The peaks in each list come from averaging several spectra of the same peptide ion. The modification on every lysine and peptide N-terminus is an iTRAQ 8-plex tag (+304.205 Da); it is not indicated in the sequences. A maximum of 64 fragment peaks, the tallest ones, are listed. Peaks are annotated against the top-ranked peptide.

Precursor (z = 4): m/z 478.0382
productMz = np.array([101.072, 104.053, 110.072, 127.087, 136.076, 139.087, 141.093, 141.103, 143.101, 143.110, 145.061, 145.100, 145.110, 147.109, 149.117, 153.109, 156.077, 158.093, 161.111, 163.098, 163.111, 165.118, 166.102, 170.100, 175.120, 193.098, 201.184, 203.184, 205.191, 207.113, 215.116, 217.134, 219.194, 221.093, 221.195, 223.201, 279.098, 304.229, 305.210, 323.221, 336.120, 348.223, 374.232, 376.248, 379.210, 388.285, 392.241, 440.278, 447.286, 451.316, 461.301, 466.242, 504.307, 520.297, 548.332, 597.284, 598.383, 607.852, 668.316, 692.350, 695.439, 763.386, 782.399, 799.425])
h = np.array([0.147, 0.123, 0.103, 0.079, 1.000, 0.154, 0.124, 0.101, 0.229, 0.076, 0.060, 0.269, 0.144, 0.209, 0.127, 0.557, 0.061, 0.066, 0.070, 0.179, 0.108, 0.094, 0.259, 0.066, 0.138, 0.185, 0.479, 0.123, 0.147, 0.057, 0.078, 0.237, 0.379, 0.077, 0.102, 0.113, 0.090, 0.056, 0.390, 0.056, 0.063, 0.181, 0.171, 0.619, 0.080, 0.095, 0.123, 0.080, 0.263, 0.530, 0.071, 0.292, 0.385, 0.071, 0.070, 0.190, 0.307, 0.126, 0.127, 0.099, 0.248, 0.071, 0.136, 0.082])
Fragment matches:
451.316	y1
598.383	y2
695.439	y3
348.223	y3++
376.248	b1
447.286	b2
504.307	b3
782.399	b5
607.852	b6++
336.120	int(GYD)
136.076	imm. Y
305.210	whole tag
Best hit: AAGYDKPFK
Reliability: very strong
Monoisotopic mass: 1908.1237 Da
Share of listed intensity explained: 37%
Source protein: ADP-L-glycero-D-manno-heptose-6-epimerase (hldD, P67910)
Protein positions: 285-293

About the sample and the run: The biological source of the sample is Escherichia coli. Dissociation method: HCD.